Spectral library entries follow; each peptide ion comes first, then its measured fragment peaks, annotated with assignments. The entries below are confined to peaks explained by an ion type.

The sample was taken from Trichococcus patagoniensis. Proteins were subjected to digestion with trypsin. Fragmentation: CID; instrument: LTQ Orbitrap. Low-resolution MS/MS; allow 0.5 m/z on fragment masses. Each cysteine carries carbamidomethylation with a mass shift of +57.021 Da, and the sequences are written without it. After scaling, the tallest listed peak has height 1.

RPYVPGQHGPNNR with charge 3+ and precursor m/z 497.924
347.80=0.302 (y6++)
403.04=0.095 (y3)
417.22=0.050 (b3)
459.29=0.074 (b8-H2O++)
468.34=0.507 (b8++)
483.16=0.167 (y4-NH3)
488.63=0.348 (y9++)
500.33=0.120 (y4)
516.20=0.512 (b4)
517.24=0.124 (b4 isotope)
557.29=1.000 (y5)
558.32=0.124 (y5 isotope)
659.41=0.097 (b12++)
668.19=0.113 (y12++)
670.19=0.122 (b6)
694.34=0.240 (y6)
695.35=0.054 (y6 isotope)
798.32=0.793 (b7)
799.42=0.251 (b7 isotope)
Reliability: 0.99

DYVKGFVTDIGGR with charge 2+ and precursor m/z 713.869
250.95=0.143 (a2)
278.73=0.186 (b2)
402.21=0.319 (y4)
403.16=0.024 (y4 isotope)
525.42=0.438 (y10++)
563.12=0.034 (b5)
574.93=0.202 (y11++)
656.40=0.370 (y12++)
717.19=0.043 (y7)
809.25=0.061 (b7)
864.41=0.134 (y8)
921.36=1.000 (y9)
922.40=0.126 (y9 isotope)
1007.31=0.044 (b9-H2O)
1025.22=0.285 (b9)
1026.37=0.050 (b9 isotope)
1049.42=0.200 (y10)
1050.43=0.065 (y10 isotope)
1148.55=0.023 (y11)
Reliability: 0.99

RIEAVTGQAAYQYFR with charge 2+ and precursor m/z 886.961
399.18=0.468 (b3)
569.44=0.290 (b5)
727.05=0.235 (b7)
855.20=0.293 (b8)
926.50=0.361 (b9)
969.56=0.181 (a10)
980.26=0.222 (b10-NH3)
997.42=1.000 (b10)
998.42=0.368 (b10 isotope)
1103.31=0.313 (y9)
1160.58=0.623 (b11)
1161.47=0.213 (b11 isotope)
1204.33=0.669 (y10)
1260.52=0.181 (a12)
1288.58=0.857 (b12)
1289.59=0.377 (b12 isotope)
1303.50=0.309 (y11)
1374.54=0.908 (y12)
1375.51=0.514 (y12 isotope)
1451.58=0.582 (b13)
1452.60=0.244 (b13 isotope)
1503.43=0.226 (y13)
1570.62=0.274 (a14)
1598.54=0.549 (b14)
1616.72=0.325 (y14)
1617.72=0.281 (y14 isotope)
Reliability: 0.99

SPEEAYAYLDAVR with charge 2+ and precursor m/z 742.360
345.13=0.184 (y3)
415.18=0.076 (a4)
443.06=0.228 (b4)
460.27=0.310 (y4)
496.19=0.082 (b5-H2O)
514.12=0.294 (b5)
573.32=0.260 (y5)
676.94=0.348 (b6)
698.77=0.186 (y12++)
732.99=0.172 (prec-H2O++)
736.20=0.210 (y6)
748.13=0.069 (b7)
807.31=0.644 (y7)
893.19=0.124 (b8-H2O)
970.39=1.000 (y8)
1024.08=0.346 (b9)
1041.36=0.513 (y9)
1042.21=0.111 (y9 isotope)
1170.23=0.287 (y10)
1210.25=0.086 (b11)
1299.46=0.158 (y11)
Reliability: 0.99